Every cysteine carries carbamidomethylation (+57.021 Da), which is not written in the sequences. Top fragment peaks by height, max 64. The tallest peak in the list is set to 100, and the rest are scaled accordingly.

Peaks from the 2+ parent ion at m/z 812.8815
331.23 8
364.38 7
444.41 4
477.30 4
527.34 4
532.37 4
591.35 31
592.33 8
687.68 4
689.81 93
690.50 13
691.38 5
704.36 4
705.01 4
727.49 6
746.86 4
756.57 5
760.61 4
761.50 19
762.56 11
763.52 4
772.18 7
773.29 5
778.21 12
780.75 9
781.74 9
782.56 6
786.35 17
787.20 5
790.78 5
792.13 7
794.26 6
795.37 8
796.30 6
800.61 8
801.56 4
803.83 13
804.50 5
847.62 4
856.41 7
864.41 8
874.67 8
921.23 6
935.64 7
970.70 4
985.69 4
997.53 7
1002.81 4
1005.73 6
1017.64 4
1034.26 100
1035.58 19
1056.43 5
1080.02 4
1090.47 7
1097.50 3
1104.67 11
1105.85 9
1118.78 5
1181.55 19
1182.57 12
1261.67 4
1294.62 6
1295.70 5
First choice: CGLLM(ox)CIAVNLCGK
Assignment confidence: 90%
Alternatives: none
Chemical formula: C66H117N19O20S4
Explained intensity: 43%
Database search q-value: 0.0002
Precursor neutral mass: 1623.748 Da
Order not shown by the fragments: C1-L3, M5-C6, V9-N10, C12-K14
Peak assignments:
331.23 8 b3
364.38 7 y3
444.41 4 b4
477.30 4 y4
527.34 4 ?
532.37 4 ?
591.35 31 y5 or b5
592.33 8 ?
687.68 4 ?
689.81 93 ?
690.50 13 y6
691.38 5 y6 13C
704.36 4 ?
705.01 4 ?
727.49 6 ?
746.86 4 ?
756.57 5 ?
760.61 4 ?
761.50 19 y7
762.56 11 y7 13C
763.52 4 ?
772.18 7 ?
773.29 5 ?
778.21 12 ?
780.75 9 ?
781.74 9 ?
782.56 6 ?
786.35 17 ?
787.20 5 ?
790.78 5 ?
792.13 7 ?
794.26 6 ?
795.37 8 ?
796.30 6 ?
800.61 8 ?
801.56 4 ?
803.83 13 p-H2O++
804.50 5 ?
847.62 4 ?
856.41 7 ?
864.41 8 b7
874.67 8 y8
921.23 6 ?
935.64 7 b8
970.70 4 ?
985.69 4 ?
997.53 7 ?
1002.81 4 ?
1005.73 6 ?
1017.64 4 ?
1034.26 100 y9 or b9
1035.58 19 ?
1056.43 5 ?
1080.02 4 ?
1090.47 7 ?
1097.50 3 ?
1104.67 11 ?
1105.85 9 ?
1118.78 5 ?
1181.55 19 y10
1182.57 12 y10 13C
1261.67 4 b11
1294.62 6 y11
1295.70 5 y11 13C

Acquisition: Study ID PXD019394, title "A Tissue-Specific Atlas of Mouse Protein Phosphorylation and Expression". Sample species: Mus musculus. Sample details: run type: fraction series; material: brain; extract: whole proteome, in-gel tryptic digest; fraction: 3. The sample was digested using trypsin. The instrument was LTQ Orbitrap, and the fragmentation method was CID. Fragment tolerance: 0.5 m/z.